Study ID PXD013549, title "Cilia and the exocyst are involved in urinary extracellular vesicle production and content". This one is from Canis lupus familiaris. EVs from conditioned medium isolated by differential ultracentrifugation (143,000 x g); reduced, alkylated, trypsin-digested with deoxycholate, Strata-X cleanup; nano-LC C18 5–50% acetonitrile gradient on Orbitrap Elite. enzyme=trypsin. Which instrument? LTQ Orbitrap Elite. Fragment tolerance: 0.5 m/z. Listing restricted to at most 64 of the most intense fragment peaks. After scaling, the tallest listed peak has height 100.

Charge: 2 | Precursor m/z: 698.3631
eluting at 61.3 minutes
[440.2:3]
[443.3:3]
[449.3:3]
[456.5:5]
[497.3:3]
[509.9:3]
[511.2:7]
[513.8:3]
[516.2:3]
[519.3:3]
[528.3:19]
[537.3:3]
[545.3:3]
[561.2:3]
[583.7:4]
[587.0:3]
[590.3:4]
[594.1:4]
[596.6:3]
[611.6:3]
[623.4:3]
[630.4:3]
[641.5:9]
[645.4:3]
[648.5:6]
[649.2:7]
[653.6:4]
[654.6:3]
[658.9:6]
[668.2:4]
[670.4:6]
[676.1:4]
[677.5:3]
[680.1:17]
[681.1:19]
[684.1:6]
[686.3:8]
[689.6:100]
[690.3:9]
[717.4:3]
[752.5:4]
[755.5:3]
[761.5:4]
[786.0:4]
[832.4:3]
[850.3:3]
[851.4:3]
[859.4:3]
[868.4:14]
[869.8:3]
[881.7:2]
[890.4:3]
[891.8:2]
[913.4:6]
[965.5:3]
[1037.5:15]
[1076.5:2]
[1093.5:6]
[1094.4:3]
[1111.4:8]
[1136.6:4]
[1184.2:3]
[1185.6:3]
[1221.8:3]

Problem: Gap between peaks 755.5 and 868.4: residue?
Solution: The gap is 112.9, which matches leucine or isoleucine (L/I), residue mass 113.1.

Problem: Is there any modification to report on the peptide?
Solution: Nope.

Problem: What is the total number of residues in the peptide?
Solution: Number of residues: 11.

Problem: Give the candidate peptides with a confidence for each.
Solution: QRQDIAFAYQR
ID confidence: near certain, 99%

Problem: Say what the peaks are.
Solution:
- 511.2: b(4)-NH3
- 519.3: y(4)-H2O
- 528.3: b(4)
- 537.3: y(4)
- 623.4: b(5)-H2O
- 641.5: b(5)
- 689.6: parent-H2O 2+
- 690.3: parent-NH3 2+
- 755.5: y(6)
- 859.4: b(7)
- 868.4: y(7)
- 913.4: b(8)-NH3
- 965.5: y(8)-H2O
- 1076.5: b(9)-NH3
- 1111.4: y(9)

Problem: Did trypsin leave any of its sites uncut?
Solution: 1, C-terminal to R2.

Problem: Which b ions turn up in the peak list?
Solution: b4, b5 and b7.

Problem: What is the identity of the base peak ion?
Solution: It is parent-H2O 2+ at m/z 689.6: the whole peptide after loss of water.

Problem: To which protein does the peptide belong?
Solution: Annexin A2 (ANXA2, Q6TEQ7), residues 67 to 77; the same sequence is also encoded elsewhere (other genes: 4).